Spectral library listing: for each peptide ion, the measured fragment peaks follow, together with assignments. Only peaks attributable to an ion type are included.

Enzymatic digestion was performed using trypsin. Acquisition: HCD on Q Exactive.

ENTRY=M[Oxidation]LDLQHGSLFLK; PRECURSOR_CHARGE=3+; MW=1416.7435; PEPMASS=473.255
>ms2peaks
101.07   22 imm(Q)
104.05   7 imm(M)
110.07   100 imm(H)
120.08   78 imm(F)
129.10   75 y1-H2O
130.09   71 y1-NH3
147.11   100 y1
197.13   11 b2-CH4SO
233.13   51 a2
260.20   26 y2
261.13   8 b2
312.15   8 b3-CH4SO
376.15   8 b3
395.20   9 HGSL internal
401.24   25 y7^2+
405.21   7 GSLF internal
407.27   18 y3
425.24   7 b4-CH4SO
451.92   48 precursor-CH4SO^3+
456.26   14 y8-H2O^2+
456.75   23 y8-NH3^2+
520.35   8 y4
553.30   18 b5-CH4SO
579.32   35 y10^2+
607.39   11 y5
635.86   10 y11^2+
664.41   56 y6
801.46   40 y7
Probability correct: 0.99

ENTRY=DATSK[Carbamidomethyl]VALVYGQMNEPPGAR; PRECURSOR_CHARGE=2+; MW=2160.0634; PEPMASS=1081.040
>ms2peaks
175.12   8 y1
187.07   2 b2
270.11   2 b3-H2O
273.15   4 SK[Carbamidomethyl] internal
357.14   6 b4-H2O
375.16   2 b4
400.23   8 y4
480.25   5 y5-NH3
497.28   66 y5
542.25   3 b5-H2O
543.24   11 b5-NH3
560.27   13 b5
626.33   7 y6
631.34   4 a6
641.32   2 b6-H2O
642.31   10 b6-NH3
659.34   53 b6
713.35   9 b7-NH3
730.37   43 b7
740.37   7 y7
815.46   4 a8
826.43   7 b8-NH3
843.46   35 b8
871.41   8 y8
893.97   8 y16^2+
924.52   2 b9-H2O
925.50   3 b9-NH3
937.48   3 y17^2+
942.53   33 b9
988.01   2 y18^2+
999.47   3 y9
1023.52   2 y19^2+
1056.49   47 y10
1072.02   2 precursor-H2O^2+
1072.53   3 precursor-NH3^2+
1073.03   6 precursor-NH3^2+ 13C
1105.58   10 b10
1219.55   100 y11
1318.62   52 y12
1431.71   39 y13
1485.71   3 y14-NH3
1502.74   70 y14
1535.74   2 b14
1601.81   35 y15
1664.77   9 b15
Probability correct: 0.90

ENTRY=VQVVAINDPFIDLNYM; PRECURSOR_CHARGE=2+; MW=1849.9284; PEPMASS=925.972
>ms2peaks
101.07   3 imm(Q)
120.08   12 imm(F)
136.08   64 imm(Y)
150.06   6 y1
200.14   8 a2
211.11   11 b2-NH3
228.13   100 b2
270.18   8 VVA internal
284.20   4 VAI internal
299.17   8 AIN internal
310.18   4 b3-NH3
313.12   32 y2
327.20   67 b3
343.16   19 IND internal
358.21   7 PFI internal
360.16   6 DPF internal
383.27   8 VVAI internal
410.14   6 y3-NH3
414.20   6 AIND internal
426.28   17 b4
427.17   5 y3
456.25   4 IDLN internal
469.32   3 a5
473.24   30 DPFI internal
497.31   26 b5
506.22   8 DLNY internal
586.33   7 PFIDL internal
610.39   19 b6
700.37   17 PFIDLN internal
724.44   4 b7
751.34   4 y6-NH3
839.46   13 b8
995.46   6 y8-NH3
1012.48   5 y8
1083.58   8 b10
1311.70   6 b12
Probability correct: 0.99

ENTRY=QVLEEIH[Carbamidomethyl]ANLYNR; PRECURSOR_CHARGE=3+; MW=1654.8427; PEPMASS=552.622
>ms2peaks
101.07   37 a1
102.06   47 imm(E)
110.07   96 imm(H)
136.08   100 imm(Y)
175.12   70 y1
200.14   63 a2
210.12   14 b2-H2O
228.14   23 b2
372.18   25 LEE internal
379.21   45 IH[Carbamidomethyl]A internal
444.73   23 b7-H2O^2+
472.74   75 y7^2+
546.62   62 precursor-H2O^3+
581.29   13 b5-H2O
584.80   24 y9-H2O^2+
593.80   42 y9^2+
649.32   38 y10-H2O^2+
658.33   63 y10^2+
679.35   38 y5
714.87   75 y11^2+
750.39   99 y6
944.47   38 y7
Probability correct: 0.90

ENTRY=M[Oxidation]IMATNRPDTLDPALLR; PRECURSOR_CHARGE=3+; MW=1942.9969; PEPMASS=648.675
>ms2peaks
104.05   10 imm(M)
175.12   22 y1
197.13   9 b2-CH4SO
233.13   94 a2
261.13   26 b2
288.21   6 y2
392.17   13 b3
569.38   95 y5
690.88   5 y12^2+
736.85   5 b13^2+
741.41   17 y13^2+
776.93   38 y14^2+
777.43   39 y14^2+ 13C
833.93   6 y15-NH3^2+
842.45   100 y15^2+
898.53   6 y8
898.99   9 y16^2+
913.44   5 b8-H2O
Probability correct: 0.99